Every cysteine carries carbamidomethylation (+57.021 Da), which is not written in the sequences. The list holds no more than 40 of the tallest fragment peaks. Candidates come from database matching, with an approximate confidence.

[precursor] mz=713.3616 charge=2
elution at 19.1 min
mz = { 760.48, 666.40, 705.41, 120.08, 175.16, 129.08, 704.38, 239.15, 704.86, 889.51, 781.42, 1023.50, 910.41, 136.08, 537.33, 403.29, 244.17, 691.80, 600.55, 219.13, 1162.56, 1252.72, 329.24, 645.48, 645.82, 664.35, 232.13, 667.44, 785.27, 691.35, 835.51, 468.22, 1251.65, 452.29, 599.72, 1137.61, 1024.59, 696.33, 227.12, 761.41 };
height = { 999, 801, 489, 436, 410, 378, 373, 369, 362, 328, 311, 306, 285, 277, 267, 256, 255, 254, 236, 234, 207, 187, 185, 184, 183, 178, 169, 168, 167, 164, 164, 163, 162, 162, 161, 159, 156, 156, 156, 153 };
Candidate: FVRIEDETFNR, very strong, 99%
Modifications: none
Formula: C63H96N18O20
Intensity explained: 52%
Measured neutral mass: 1424.709 Da
Fragment ions:
175.16  y1
219.13  a2
403.29  b3
537.33  y4
645.48  b5
666.40  y5
667.44  y5 iso1
704.38  parent-18^2
760.48  b6
761.41  b6 iso1
781.42  y6
889.51  b7
910.41  y7
1023.50  y8
1024.59  y8 iso1
1137.61  b9
1162.56  y9-17
1251.65  b10

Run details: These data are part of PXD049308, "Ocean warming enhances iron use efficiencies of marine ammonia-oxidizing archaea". The sample was prepared from Nitrosopumilus maritimus SCM1. Conditions of this sample: strain: SCM1; material: whole cells; medium: trace metal clean medium with 1 mM ammonia. The proteins underwent trypsin digestion. Instrument = Orbitrap Fusion. MS2 resolution: low (0.5 m/z tolerance).